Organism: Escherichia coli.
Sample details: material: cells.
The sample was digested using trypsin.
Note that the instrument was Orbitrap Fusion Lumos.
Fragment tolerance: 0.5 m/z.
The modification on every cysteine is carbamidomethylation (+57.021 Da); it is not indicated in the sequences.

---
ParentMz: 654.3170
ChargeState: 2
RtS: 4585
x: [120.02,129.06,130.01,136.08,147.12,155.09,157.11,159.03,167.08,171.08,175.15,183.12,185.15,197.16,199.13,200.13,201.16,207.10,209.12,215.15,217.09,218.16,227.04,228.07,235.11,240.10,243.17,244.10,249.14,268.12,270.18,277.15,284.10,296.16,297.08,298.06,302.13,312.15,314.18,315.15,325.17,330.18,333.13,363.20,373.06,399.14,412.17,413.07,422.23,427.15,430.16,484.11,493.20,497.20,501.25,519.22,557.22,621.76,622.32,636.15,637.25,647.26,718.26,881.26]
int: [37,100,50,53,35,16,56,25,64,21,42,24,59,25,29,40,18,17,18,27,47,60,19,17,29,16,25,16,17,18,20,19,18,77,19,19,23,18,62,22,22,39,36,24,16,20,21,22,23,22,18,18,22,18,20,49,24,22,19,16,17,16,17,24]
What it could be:
1) PSEIYAQWDAK (confidence 99%)
Formula: C60H86N14O19 | Calculated mass: 1306.6194 Da | Precursor error: +0.1 ppm | Share of listed intensity explained: 44% | Bonds covered: 9 of 10 | Taxon: Escherichia coli | Observed mass: 1306.619 Da
Interpreted peaks:
129.06 y1-18
136.08 Imm-Y
147.12 y1
157.11 a2
159.03 Imm-W
167.08 b2-18
185.15 b2
200.13 y2-18
218.16 y2
296.16 b3-18
314.18 b3
333.13 y3
399.14 a4
427.15 b4
501.25 y4-18
519.22 y4
647.26 y5
718.26 y6